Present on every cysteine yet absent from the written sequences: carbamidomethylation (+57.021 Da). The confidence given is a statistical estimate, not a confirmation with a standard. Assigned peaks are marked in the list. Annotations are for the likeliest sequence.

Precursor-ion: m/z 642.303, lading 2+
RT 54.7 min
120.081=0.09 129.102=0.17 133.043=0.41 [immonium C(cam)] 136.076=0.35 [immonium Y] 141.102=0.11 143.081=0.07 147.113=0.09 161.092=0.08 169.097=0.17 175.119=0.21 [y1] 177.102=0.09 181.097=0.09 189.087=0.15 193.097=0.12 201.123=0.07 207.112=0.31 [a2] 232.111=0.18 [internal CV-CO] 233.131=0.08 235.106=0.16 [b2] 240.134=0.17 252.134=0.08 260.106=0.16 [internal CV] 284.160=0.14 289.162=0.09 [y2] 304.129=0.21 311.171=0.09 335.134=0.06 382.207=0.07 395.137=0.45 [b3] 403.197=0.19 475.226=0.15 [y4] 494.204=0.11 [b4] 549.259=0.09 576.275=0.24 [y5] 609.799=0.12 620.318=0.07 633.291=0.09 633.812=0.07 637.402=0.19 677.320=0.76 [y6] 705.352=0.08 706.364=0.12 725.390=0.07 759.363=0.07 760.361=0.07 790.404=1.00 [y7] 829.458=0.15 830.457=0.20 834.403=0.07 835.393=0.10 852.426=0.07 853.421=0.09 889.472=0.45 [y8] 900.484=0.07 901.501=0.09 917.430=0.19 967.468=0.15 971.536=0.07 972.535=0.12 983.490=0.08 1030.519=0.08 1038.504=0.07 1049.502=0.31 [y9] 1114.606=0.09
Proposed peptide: AYCVITTGENR
Est. probability: 99%
Modifications: only the fixed ones
Formula: C53H86N16O19S
Calculated mass: 1282.5976 Da
Intensity explained: 51%
Backbone bonds with an ion: 8 of 10
Precursor neutral mass: 1282.591 Da

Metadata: Protein cleavage by trypsin. How were the spectra acquired? On Orbitrap Exploris 480, using HCD.